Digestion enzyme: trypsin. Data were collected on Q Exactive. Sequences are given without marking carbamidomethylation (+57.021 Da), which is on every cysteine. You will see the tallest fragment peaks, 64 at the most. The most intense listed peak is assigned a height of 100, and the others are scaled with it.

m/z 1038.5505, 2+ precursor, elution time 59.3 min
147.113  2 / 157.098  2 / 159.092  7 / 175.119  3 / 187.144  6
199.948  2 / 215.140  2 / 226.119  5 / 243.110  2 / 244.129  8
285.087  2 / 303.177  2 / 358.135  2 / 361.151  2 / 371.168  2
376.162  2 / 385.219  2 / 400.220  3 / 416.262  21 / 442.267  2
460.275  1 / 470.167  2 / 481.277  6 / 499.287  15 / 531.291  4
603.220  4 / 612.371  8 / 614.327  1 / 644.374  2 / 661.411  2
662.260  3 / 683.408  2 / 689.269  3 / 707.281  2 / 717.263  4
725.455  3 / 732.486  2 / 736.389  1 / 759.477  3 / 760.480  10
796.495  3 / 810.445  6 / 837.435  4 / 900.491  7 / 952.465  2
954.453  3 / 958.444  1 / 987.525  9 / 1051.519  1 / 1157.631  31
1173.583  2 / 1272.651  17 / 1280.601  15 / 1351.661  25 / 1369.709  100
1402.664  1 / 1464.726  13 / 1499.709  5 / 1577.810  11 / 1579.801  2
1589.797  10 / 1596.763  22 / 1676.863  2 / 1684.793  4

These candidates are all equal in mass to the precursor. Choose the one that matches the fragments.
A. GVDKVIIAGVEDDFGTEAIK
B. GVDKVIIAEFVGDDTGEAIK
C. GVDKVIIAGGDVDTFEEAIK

C.

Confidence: 99%
Matched peaks:
- y1, 147.11
- b2, 157.10
- a3, 244.13
- b4, 400.22
- y4-H2O, 442.27
- y4, 460.28
- b5-H2O, 481.28
- b5, 499.29
- b6, 612.37
- b7, 725.46
- y6, 736.39
- b8, 796.50
- y7, 837.44
- y8, 952.47
- y12, 1280.60
- y14, 1464.73
- y15, 1577.81
- y16, 1676.86
Apparently also in the isolation window: TLSNSEGSISIIGAVSPPGGDFSEPVTQHTK, charge 3, m/z 1038.19; its peaks: b2 215.14, y3 385.22, y5 614.33, y7 810.45, y13 1402.66, y14 1499.71, y15 1596.76